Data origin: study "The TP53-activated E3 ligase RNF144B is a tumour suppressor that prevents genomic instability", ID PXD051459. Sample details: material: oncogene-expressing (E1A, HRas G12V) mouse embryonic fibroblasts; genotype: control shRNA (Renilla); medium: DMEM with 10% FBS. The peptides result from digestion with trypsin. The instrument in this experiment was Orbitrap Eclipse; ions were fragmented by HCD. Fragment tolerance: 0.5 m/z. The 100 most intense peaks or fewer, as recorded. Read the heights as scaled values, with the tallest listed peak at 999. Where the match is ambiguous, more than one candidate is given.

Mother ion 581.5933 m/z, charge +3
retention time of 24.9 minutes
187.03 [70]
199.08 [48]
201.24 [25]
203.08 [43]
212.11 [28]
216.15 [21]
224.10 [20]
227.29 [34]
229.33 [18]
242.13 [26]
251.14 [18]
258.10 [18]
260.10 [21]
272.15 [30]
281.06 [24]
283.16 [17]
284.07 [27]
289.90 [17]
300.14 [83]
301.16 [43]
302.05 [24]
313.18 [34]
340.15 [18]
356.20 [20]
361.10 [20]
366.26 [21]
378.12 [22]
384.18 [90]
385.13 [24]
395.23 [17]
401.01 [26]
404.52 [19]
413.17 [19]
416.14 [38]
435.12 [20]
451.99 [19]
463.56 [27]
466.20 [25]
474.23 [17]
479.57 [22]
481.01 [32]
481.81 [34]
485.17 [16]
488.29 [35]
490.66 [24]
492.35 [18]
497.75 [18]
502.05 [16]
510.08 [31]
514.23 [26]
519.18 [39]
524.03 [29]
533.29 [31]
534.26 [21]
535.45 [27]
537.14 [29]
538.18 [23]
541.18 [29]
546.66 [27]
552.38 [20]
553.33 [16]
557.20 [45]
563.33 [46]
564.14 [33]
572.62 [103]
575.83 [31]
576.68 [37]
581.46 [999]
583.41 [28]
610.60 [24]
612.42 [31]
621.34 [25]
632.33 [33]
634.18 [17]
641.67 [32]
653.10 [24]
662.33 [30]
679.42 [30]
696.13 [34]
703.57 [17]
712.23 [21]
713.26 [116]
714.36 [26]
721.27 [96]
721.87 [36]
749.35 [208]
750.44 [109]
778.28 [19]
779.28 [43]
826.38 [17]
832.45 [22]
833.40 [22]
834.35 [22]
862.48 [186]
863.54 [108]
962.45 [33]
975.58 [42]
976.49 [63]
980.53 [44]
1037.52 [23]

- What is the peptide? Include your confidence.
  SDVC(+57.02)EDGPGLTAEQHK
ID confidence: 99%

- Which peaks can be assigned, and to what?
  y4 (541.18) | y5 (612.42) | y6 (713.26) | y7 (826.38) | y9 (980.53) | y10 (1037.52) | b2 (203.08) | y13++ or b14-H2O++ (721.27) | prec-H2O+++ (575.83) | y6 isotope (714.36)

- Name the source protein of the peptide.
  tRNA N(3)-cytidine methyltransferase METTL2 (Mettl2, Q8BMK1), residues 120 to 135.

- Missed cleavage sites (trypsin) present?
  Zero.

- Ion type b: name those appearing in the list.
  b2.